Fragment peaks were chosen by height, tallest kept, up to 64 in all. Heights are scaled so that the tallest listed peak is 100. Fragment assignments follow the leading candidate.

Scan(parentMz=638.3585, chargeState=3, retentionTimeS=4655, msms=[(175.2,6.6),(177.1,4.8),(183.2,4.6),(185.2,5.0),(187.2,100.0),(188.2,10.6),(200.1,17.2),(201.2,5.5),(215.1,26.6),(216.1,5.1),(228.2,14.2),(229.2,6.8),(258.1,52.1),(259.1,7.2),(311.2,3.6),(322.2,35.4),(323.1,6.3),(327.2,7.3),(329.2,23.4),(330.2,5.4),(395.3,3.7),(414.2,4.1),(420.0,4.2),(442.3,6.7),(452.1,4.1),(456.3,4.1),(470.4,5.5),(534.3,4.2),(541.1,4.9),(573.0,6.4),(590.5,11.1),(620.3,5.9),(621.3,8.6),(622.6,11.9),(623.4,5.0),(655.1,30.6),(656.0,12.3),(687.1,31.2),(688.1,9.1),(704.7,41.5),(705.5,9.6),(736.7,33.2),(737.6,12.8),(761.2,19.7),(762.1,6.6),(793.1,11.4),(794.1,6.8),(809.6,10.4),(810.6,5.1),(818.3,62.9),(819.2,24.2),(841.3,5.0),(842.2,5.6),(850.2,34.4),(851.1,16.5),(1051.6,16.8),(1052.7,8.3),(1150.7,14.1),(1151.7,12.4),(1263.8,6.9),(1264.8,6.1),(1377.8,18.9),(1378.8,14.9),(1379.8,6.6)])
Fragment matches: 187.2 -> a2 | 322.2 -> y2 | 850.2 -> y14++ | 736.7 -> y12++ | 687.1 -> y11++ | 215.1 -> b2 | 329.2 -> b3 | 622.6 -> y10++ | 793.1 -> y13++ | 442.3 -> b4 | 175.2 -> y1 | 573.0 -> y9++ | 534.3 -> y4 | 414.2 -> a4 | 395.3 -> y6++ | 311.2 -> b3-H2O
Ranked matches:
* TLNLVEVLELVRPDM[Oxidation]R | high
PTMs: oxidation on M15 | Molecular formula: C83H145N23O26S | Theoretical neutral mass: 1912.0452 Da | Backbone bonds with an ion: 10 of 15 | Protein: Uncharacterized protein (Tb06.28P18.1040, Q585M2) | Position in protein: 420-435 | Protein's organism: Trypanosoma brucei | Measured neutral mass: 1912.054 Da | Order not fixed by the main ion series: T1-L2, L8-L10, V11-R12, P13-D14

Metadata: Taxon: Trypanosoma brucei. Experimental condition: strain: procyclic form 29-13; material: mitochondrial extract; extract: streptavidin pulldown of biotinylated proteins; genotype: RESC6-TurboID, RESC14 RNAi. Proteins were subjected to digestion with trypsin. Measured on Orbitrap Fusion Lumos (HCD). The fragment scans are low resolution (about ±0.5 m/z).